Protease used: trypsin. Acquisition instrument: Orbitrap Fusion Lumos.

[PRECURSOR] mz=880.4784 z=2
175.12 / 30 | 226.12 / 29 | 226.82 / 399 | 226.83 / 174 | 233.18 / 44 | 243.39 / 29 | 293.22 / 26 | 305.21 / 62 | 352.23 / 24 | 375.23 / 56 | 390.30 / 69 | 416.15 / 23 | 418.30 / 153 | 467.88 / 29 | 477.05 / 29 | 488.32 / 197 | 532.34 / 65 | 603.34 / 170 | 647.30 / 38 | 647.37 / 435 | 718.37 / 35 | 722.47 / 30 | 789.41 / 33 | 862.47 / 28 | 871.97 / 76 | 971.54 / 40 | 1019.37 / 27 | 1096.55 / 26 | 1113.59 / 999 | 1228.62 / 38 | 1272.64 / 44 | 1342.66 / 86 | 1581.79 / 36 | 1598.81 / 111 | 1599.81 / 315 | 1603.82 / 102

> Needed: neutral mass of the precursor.
1758.942 Da. Working: subtract the proton mass 1.00728 from the m/z, then multiply by 2.

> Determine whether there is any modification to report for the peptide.
Yes, the following: a TMTpro tag on the N-terminus.

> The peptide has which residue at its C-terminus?
R, arginine.

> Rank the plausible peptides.
[TMTpro]-INDPQVADDILSR [99%]

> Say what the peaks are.
- 175.12: y1
- 226.12: internal PQ
- 305.21: cleaved tag
- 375.23: y3
- 390.30: a1
- 418.30: b1
- 488.32: y4
- 532.34: b2
- 603.34: y5
- 647.37: b3
- 718.37: y6
- 789.41: y7
- 871.97: p-NH3^2
- 971.54: b6
- 1096.55: y10-NH3
- 1113.59: y10
- 1228.62: y11
- 1272.64: b9
- 1342.66: y12

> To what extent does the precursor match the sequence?
m/z (calc) = 880.4791; error = -0.8 ppm.